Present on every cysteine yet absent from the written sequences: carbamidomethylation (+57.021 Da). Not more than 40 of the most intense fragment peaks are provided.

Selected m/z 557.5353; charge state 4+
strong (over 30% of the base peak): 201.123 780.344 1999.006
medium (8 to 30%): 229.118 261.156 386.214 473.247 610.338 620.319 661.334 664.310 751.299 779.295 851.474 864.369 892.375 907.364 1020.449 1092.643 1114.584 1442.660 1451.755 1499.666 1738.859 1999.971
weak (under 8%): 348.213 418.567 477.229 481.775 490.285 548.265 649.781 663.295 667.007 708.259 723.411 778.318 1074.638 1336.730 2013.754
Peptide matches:
1. VEPLRNELQKLEDDATDNK, probability 0.90
Mods: none | Formula: C93H155N27O36 | Monoisotopic mass: 2226.1128 Da | Precursor mass error: -0.3 ppm | Explained intensity: 39% | Bond coverage: 8 of 18 | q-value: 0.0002 | Protein match: Cytoplasmic dynein 1 heavy chain 1 (LOC113098458, A0A6P6PDZ4) | Location: 3408-3426 | Observed mass: 2226.112 Da
What each peak is:
261.16: y2
477.23: y4
548.27: y5
663.30: y6
778.32: y7
907.36: y8
1020.45: y9
1999.01: y17
667.01: y17+++
229.12: b2
201.12: a2
723.41: int(PLRNEL)

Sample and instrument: The sample was taken from Carassius carassius. Recorded for this sample: material: brain; extract: phosphopeptides (TiO2 enrichment). Digestion of the proteins employed trypsin. Acquisition was done on Q Exactive.